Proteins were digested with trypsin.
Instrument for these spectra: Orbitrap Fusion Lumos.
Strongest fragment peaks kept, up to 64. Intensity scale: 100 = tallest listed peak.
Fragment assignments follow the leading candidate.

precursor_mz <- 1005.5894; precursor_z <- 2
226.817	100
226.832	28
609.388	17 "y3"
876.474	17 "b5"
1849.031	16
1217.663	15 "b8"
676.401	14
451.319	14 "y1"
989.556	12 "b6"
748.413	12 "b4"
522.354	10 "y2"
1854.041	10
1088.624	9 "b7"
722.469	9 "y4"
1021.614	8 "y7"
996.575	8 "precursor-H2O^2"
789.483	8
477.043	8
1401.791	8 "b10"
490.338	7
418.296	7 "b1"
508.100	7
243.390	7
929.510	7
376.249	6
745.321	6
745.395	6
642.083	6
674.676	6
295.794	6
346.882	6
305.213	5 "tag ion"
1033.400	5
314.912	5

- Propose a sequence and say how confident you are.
  [+304.2071]-LTNDQIVEALSAK[+304.2071]
Assignment confidence: 99%